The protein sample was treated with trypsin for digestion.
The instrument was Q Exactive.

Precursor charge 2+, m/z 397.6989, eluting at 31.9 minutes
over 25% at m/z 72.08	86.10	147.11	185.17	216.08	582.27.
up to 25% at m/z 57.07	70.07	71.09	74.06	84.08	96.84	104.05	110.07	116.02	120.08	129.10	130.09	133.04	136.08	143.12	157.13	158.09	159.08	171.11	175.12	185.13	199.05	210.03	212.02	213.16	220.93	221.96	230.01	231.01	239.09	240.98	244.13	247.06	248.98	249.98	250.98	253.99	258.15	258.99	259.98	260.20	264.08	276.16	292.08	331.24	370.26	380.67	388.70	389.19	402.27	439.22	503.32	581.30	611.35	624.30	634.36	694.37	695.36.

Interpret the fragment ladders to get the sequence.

The precursor at m/z 397.6989 with charge 2+ has a neutral mass of 793.383 Da.

y series read C-terminus first; origin at water plus a proton (19.018):
y1 147.11: +128.09 = K
y2 260.20: +113.09 = L/I
y3 331.24: +71.04 = A
y4 402.27: +71.03 = A
y5 503.32: +101.05 = T
y6 634.36: +131.04 = M
Last y -> MH+ (whole peptide): 160.03 = C(+57.02)

It matches C[+57.0215]MTAALK, which is 793.383 Da by calculation. The steps do not tell L from I, so the letters chosen there are not shown by the ladders.

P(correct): 0.99
Peak annotations:
86.10 → imm(L/I)
147.11 → y1+
129.10 → y1-H2O+
503.32 → y5+
133.04 → a1+
84.08 → imm(K-NH3)
130.09 → y1-NH3+
244.13 → TAA internal
264.08 → a2+
260.20 → y2+
388.70 → precursor-H2O++
331.24 → y3+
74.06 → imm(T)
634.36 → y6+
292.08 → b2+
402.27 → y4+
104.05 → imm(M)